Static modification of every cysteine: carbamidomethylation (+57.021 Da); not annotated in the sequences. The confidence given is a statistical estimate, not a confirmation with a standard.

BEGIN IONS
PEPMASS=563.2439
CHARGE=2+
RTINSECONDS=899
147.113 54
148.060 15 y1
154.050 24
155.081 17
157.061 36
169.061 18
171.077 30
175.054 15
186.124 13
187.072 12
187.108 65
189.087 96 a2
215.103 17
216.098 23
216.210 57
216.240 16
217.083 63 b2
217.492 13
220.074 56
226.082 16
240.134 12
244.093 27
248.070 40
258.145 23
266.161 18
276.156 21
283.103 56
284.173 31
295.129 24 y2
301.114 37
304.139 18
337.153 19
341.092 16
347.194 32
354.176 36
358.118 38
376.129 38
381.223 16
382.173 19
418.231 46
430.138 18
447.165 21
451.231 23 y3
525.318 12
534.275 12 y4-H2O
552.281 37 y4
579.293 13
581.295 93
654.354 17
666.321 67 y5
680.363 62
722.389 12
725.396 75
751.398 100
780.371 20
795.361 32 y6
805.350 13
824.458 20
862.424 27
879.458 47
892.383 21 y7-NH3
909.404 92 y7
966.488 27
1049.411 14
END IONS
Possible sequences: {"SENENTRFE": "very strong"}
Calculated monoisotopic mass: 1124.4734 Da
Mass error: -0.2 ppm
Bond coverage: 7 of 8
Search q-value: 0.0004
Protein: Secretogranin-1 (CHGB, P23389)
Species: Bos taurus
Residues whose order the peaks leave open: S1-E2

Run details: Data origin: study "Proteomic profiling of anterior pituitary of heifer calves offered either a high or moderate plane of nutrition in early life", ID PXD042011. Material from Bos taurus was analysed. Proteins were cut into peptides with trypsin. Acquisition details: instrument Q Exactive HF, fragmentation HCD.